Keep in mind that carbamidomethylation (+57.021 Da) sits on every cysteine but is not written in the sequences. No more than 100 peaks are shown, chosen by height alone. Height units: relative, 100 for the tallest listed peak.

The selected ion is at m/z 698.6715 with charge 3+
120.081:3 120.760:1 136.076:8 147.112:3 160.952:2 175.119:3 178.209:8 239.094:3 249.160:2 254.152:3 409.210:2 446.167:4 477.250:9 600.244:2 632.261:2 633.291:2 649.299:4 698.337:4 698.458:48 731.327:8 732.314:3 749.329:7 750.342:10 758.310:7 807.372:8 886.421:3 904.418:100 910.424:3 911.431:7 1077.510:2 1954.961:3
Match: MPAASFGSISQLPGTGDCGIK
Conf.: probable
Molecular formula: C89H144N24O30S2; Mass error: +0.2 ppm; Bonds covered: 8 of 20; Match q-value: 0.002; Source protein: poly(A)-specific ribonuclease (LOC113508331, A0A7E5X3Y1); Residues: 1-21; Taxon: Trichoplusia ni; Residues the ladder does not order: M1-S8, I9-Q11, G16-D17, C18-I20
Fragment annotation: 120.081 = Imm-F, 147.112 = y1+, 477.250 = y4+, 632.261 = y6-NH3+, 649.299 = y6+, 731.327 = b8-H2O+, 749.329 = b8+, 750.342 = y7+, 807.372 = y8+, 886.421 = y9-H2O+, 904.418 = y9+, 1077.510 = b11+

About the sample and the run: The study covers Spodoptera frugiperda and Trichoplusia ni. Recorded for this sample: strain: High Five; material: cells; extract: tryptic peptides, high pH reversed-phase prefractionated; method: MaxQuant Andromeda peak list, HCD FTMS. Proteins were subjected to digestion with trypsin. Charge deconvolution was applied to those fragments whose charge was readable.